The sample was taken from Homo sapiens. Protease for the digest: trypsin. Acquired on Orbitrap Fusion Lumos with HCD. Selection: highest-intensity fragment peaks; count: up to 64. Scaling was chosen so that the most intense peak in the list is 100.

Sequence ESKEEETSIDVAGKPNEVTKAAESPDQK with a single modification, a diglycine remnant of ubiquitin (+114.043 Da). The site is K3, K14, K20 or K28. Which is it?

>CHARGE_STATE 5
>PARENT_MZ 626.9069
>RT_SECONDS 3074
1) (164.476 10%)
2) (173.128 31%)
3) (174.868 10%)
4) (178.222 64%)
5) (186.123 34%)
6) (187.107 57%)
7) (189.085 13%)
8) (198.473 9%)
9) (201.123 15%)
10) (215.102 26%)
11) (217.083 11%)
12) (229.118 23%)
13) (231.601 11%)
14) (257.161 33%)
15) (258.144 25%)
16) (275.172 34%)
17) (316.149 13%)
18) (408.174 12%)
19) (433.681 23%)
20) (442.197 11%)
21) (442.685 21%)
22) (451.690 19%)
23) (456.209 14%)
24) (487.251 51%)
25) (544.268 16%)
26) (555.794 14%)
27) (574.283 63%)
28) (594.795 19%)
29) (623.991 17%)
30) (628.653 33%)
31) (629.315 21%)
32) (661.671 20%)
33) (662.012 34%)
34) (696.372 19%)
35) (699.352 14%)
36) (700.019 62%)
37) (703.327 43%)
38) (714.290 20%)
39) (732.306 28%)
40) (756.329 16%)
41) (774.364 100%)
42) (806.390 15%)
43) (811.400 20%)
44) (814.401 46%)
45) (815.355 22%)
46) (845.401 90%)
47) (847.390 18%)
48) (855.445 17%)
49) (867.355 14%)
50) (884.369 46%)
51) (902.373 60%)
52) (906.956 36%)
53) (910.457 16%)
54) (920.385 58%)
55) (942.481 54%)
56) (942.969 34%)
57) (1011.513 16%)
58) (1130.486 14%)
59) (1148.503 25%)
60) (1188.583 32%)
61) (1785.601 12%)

K20 is the modified position, so the peptide reads ESKEEETSIDVAGKPNEVTK[+114.0429]AAESPDQK. Ion evidence (y10++ at 594.795, y14++ at 814.401 and y10 at 1188.583) fits K20, not K14. y5 at 574.283, y7 at 774.364 and y8 at 845.401 can be explained by K20 but not by K28. Putting the modification on K20 matches y19+++ at 700.019, b8 at 920.385 and y17++ at 942.481; putting it on K3 does not.

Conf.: 99%
Explained peaks: {"173.128": "SI-CO internal", "186.123": "GK internal", "187.107": "DV-CO internal", "189.085": "a2", "201.123": "SI internal", "215.102": "DV internal", "217.083": "b2", "229.118": "ID internal", "257.161": "y2-H2O", "258.144": "y2-NH3", "275.172": "y2", "316.149": "SID internal", "408.174": "b7-H2O++", "451.690": "b8-H2O++", "456.209": "b4-H2O", "487.251": "y4", "544.268": "y9++", "574.283": "y5", "594.795": "y10++", "628.653": "y17+++", "661.671": "y18+++", "700.019": "y19+++", "703.327": "y6", "714.290": "b6-H2O", "732.306": "b6", "774.364": "y7", "814.401": "y14++", "845.401": "y8", "902.373": "b8-H2O", "906.956": "y16++", "920.385": "b8", "942.481": "y17++", "1130.486": "b10-H2O", "1148.503": "b10", "1188.583": "y10"}